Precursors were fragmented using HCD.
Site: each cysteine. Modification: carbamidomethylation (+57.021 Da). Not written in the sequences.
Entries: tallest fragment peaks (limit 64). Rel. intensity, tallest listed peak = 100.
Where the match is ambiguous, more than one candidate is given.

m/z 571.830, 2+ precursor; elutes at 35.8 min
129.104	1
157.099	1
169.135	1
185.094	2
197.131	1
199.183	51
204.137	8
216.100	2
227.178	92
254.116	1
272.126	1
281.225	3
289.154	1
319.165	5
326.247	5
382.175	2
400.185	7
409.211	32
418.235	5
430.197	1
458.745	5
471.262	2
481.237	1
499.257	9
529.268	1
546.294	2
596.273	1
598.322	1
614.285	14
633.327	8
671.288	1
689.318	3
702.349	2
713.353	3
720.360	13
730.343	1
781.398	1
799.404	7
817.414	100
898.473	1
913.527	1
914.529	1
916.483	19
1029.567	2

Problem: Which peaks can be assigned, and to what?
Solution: y2 204.14, y3 319.17, y4 418.24, y5 546.29, y6 633.33, y7 720.36, y8 817.41, y8²⁺ 409.21, y9 916.48, y9²⁺ 458.75, y10 1029.57, b2 227.18, b3 326.25, y1-H2O 129.10, y5-NH3 529.27, y7-H2O 702.35, y8-H2O 799.40, y9-H2O 898.47, a2 199.18, PS-CO internal 157.10, VP-CO internal 169.14, PS internal 185.09, VP internal 197.13, SQ internal 216.10, PSS-H2O internal 254.12, PSS internal 272.13, PSSQ internal 400.19, SQVD internal 430.20, PSSQV internal 499.26, PSSQVD internal 614.29

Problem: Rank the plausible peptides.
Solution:
1. ILVPSSQVDGK [99%]

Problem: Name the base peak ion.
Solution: It is y8 at m/z 817.414: the last 8 residues (PSSQVDGK), charge 1+.